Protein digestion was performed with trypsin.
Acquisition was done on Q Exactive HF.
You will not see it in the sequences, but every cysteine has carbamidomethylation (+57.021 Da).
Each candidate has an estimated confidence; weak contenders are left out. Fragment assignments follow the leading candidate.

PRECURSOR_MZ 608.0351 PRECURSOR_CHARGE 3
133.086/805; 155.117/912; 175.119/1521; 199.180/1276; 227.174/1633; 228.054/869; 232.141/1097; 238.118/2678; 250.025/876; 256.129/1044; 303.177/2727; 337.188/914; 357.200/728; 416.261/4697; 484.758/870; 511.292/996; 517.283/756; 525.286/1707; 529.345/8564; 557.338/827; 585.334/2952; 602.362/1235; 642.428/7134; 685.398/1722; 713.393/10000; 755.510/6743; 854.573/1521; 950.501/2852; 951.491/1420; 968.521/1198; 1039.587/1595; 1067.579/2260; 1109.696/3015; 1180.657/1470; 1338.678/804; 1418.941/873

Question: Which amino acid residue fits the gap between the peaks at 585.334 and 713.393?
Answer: With a residue mass of 128.059, glutamine (Q) matches the gap of 128.059.

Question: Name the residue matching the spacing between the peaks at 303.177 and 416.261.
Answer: The interval measures 113.084 and matches leucine or isoleucine (L/I), residue mass 113.084.

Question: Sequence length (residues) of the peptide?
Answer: It has 17 residues.

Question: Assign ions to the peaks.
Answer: 175.12 = y1+; 199.18 = int LI-CO; 227.17 = int LI; 232.14 = y2+; 238.12 = int PGT-H2O; 256.13 = int PGT; 303.18 = y3+; 357.20 = b6++; 416.26 = y4+; 484.76 = b9++; 525.29 = b10-H2O++; 529.35 = y5+; 557.34 = a5+; 585.33 = b5+; 602.36 = p-NH3+++; 642.43 = y6+; 685.40 = a6+; 713.39 = b6+; 755.51 = y7+; 854.57 = y8+; 950.50 = b9-H2O+; 951.49 = b9-NH3+; 968.52 = b9+; 1039.59 = a10+; 1067.58 = b10+; 1109.70 = y11+; 1180.66 = b11+

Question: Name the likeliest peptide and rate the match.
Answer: VRESLQPGTVLILLAGR, secure

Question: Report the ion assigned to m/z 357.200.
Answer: The signal at m/z 357.200 is annotated b6++: the first 6 residues (VRESLQ), charge 2+.

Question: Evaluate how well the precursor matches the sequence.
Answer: Calculated m/z 608.0351 implies an error of -0.1 ppm.

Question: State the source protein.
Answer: 60S ribosomal protein L6 (ASPBRDRAFT_64478, A0A1L9UQ94), residues 50 to 66.